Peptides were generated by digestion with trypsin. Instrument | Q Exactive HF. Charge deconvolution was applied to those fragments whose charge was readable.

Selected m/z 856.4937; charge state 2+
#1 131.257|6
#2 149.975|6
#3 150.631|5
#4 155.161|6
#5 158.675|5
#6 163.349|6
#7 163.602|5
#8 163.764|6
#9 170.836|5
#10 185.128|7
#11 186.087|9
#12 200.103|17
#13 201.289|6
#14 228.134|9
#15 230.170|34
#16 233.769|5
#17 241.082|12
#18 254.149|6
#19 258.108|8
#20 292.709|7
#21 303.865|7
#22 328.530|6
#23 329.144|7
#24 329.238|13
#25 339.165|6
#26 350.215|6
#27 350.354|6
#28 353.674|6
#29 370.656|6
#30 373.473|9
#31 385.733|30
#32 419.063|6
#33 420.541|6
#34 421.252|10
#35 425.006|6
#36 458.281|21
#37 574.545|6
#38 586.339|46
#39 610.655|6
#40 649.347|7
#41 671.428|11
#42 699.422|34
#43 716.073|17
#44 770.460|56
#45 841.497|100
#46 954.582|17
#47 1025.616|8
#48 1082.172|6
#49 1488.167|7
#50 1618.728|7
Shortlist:
* [+229.1629]-VEQIAAIAQELNAL, probability 99%
Molecular formula: C73[13C]4H131N18[15N]O24
Error: +0.6 ppm
Intensity explained: 61%
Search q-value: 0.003
Neutral mass: 1710.973 Da
Order not shown by the fragments: Q9-L14
Matched peaks: 329.238 is b1, 458.281 is b2, 586.339 is b3, 699.422 is b4, 770.460 is b5, 841.497 is b6, 954.582 is b7, 1025.616 is b8, 185.128 is y2-H2O, 671.428 is a4, 186.087 is int(NA), 200.103 is int(AQ), 228.134 is int(LN), 258.108 is int(EQ), 329.144 is int(AQE), 230.170 is tag ion